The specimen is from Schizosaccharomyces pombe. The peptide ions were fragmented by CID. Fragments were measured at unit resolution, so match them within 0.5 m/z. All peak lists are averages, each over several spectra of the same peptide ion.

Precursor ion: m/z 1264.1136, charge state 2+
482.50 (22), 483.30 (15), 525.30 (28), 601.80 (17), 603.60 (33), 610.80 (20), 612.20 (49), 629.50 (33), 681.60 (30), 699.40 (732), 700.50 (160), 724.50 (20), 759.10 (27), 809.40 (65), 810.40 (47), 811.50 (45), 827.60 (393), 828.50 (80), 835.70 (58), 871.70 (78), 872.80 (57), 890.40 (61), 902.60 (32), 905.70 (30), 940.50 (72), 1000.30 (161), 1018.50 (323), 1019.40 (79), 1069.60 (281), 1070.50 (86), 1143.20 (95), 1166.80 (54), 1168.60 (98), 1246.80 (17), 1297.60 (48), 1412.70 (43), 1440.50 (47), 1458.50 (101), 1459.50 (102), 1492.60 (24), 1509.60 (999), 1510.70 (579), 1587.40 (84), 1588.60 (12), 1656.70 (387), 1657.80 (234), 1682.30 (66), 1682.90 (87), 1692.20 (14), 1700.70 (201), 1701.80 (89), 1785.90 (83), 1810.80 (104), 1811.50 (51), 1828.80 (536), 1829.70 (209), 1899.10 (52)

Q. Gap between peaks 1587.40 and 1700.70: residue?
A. Observed difference: 113.30. Matching residue: leucine or isoleucine (L/I). Residue mass: 113.08.

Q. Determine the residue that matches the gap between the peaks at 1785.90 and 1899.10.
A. The gap comes to 113.20. The residue that fits is leucine or isoleucine (L/I), residue mass 113.08.

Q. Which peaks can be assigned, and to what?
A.
- y(6), 699.40
- y(7) +Q, 827.60
- y(8) +L, 940.50
- y(9) +E, 1069.60
- y(10) +V, 1168.60
- y(11) +E, 1297.60
- y(12) +D, 1412.70
- y(13) +P, 1509.60
- y(14) +F, 1656.70
- y(15) +E, 1785.90
- y(16) +L, 1899.10
- y(19)++ +QEE, 1143.20
- b(8), 1018.50
- b(12), 1458.50
- b(13) +E, 1587.40
- b(14) +L, 1700.70
- b(15) +Q, 1828.80
- y(7)-H2O, 809.40
- y(13)-NH3, 1492.60
- b(5)-NH3, 612.20
- b(6)-H2O, 724.50
- b(8)-H2O, 1000.30
- b(12)-H2O, 1440.50
- b(14)-H2O, 1682.90
- b(15)-H2O, 1810.80
- y(6) 13C, 700.50
- y(7) 13C, 828.50
- b(8) 13C, 1019.40
- y(9) 13C, 1070.50
- b(12) 13C, 1459.50
- y(13) 13C, 1510.70
- b(13) 13C, 1588.60
- y(14) 13C, 1657.80
- b(14) 13C, 1701.80
- b(15) 13C, 1829.70

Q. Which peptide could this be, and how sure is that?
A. {"ELQEELEFPDEVELQPNELAR": "99%"}